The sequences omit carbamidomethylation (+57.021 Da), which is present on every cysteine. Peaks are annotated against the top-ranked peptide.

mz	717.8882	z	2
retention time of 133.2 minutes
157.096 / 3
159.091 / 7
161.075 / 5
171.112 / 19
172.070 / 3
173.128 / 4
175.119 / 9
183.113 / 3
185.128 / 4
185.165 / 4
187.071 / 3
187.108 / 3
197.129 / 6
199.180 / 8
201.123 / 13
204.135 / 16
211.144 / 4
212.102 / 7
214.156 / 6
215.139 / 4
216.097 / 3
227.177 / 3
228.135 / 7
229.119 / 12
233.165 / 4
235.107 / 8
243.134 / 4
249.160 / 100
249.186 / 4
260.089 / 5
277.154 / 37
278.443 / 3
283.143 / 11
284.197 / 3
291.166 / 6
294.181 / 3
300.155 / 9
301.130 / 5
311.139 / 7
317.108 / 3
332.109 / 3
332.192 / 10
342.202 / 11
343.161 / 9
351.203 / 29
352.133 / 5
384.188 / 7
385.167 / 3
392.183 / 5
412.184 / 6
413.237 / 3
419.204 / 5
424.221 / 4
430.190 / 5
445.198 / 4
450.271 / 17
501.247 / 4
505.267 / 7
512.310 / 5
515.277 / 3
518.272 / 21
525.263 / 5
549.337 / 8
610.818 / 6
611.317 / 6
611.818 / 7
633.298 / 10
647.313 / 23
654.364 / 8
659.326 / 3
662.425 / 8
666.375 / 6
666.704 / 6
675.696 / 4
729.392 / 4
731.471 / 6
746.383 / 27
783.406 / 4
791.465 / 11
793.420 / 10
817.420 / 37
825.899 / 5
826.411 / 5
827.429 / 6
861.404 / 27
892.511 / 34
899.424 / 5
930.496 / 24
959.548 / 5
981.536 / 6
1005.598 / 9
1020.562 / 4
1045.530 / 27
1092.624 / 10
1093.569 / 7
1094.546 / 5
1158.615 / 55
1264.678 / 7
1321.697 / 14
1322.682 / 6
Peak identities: 159.091 = immonium W, 201.123 = y2-NH3+, 249.160 = a2+, 277.154 = b2+, 284.197 = internal LAV, 300.155 = internal DLA, 332.192 = y3+, 342.202 = internal ILD, 413.237 = internal LDLA, 501.247 = y4-NH3+, 505.267 = b4+, 518.272 = y4+, 647.313 = y5+, 746.383 = y6+, 817.420 = y7+, 930.496 = y8+, 1045.530 = y9+, 1158.615 = y10+
Proposed peptides:
- YILDLAVEWNAK [99%]
Mods: none
Elemental formula: C68H103N15O19
Precursor error: +4.4 ppm
Intensity explained: 42%
Bonds covered: 8 of 11
From protein: ADP-L-glycero-D-manno-heptose-6-epimerase (rfaD, O66675)
Protein's organism: Aquifex aeolicus
Stretches of unproven order: Y1-I2, N10-K12

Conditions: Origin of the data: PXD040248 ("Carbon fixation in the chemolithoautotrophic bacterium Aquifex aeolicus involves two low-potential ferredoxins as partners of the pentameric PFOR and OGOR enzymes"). The material is from Aquifex aeolicus. Conditions of this sample: strain: VF5; material: cells; medium: SME mineral medium with H2/CO2 and thiosulfate; time: late exponential phase; extract: soluble fraction. The protein sample was treated with trypsin for digestion. Instrument used: Q Exactive. Fragmentation used: HCD.